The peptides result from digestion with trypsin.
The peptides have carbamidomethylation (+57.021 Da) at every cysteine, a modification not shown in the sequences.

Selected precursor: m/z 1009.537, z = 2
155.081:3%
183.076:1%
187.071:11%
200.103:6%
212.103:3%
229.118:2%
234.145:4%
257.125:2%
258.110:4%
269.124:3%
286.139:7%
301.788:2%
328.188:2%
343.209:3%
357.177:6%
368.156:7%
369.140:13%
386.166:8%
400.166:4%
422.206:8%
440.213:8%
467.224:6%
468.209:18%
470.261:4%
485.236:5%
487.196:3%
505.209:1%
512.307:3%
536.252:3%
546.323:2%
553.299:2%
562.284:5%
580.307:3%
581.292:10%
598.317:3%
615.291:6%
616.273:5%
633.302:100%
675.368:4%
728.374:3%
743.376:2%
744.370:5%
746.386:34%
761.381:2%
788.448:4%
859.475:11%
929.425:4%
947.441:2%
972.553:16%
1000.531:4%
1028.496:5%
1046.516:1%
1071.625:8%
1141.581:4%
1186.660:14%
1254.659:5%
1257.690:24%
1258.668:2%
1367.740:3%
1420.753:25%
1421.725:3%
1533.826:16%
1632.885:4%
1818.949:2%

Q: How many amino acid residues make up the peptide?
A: 19 residues in total.

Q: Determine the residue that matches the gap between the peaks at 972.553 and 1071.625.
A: The distance between the peaks is 99.072, which fits the residue mass of valine (V), 99.068.

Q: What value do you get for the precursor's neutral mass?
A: By the relation M = (m/z − 1.00728) × 2, M is 2017.059 Da.

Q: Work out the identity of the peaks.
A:
234.145: y(2) +SK
422.206: y(4) +GM
536.252: y(5) +N
633.302: y(6) +P
746.386: y(7) +L
859.475: y(8) +L
972.553: y(9) +L
1071.625: y(10) +V
1186.660: y(11) +D
1257.690: y(12) +A
1420.753: y(13) +Y
1533.826: y(14) +L
1632.885: y(15) +V
1818.949: y(17) +GE
200.103: b(2) +QA
257.125: b(3) +G
386.166: b(4) +E
485.236: b(5) +V
598.317: b(6) +L
761.381: b(7) +Y
947.441: b(9) +AD
1046.516: b(10) +V
615.291: y(6)-H2O
616.273: y(6)-NH3
728.374: y(7)-H2O
183.076: b(2)-NH3
368.156: b(4)-H2O
369.140: b(4)-NH3
467.224: b(5)-H2O
468.209: b(5)-NH3
580.307: b(6)-H2O
581.292: b(6)-NH3
743.376: b(7)-H2O
929.425: b(9)-H2O
1028.496: b(10)-H2O
1141.581: b(11)-H2O
1254.659: b(12)-H2O
1367.740: b(13)-H2O
1000.531: precursor-H2O++
187.071: int GE
212.103: int PN
229.118: int EV
258.110: int AGE
269.124: int PNG
286.139: int GEV
328.188: int DVL
357.177: int AGEV
400.166: int PNGM
487.196: int PNGMS

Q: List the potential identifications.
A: QAGEVLYADVLLLPNGMSK (prob. 99%)

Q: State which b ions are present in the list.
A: b2, b3, b4, b5, b6, b7, b9 and b10.

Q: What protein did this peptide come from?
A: RRM domain-containing protein (SMACR_08294, A0A8S8ZQ09), residues 68 to 86.

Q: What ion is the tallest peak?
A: m/z 633.302 represents y(6), namely the last 6 residues (PNGMSK), charge 1+.

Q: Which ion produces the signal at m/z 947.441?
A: For m/z 947.441, the assignment is b(9): the first 9 residues (QAGEVLYAD), charge 1+.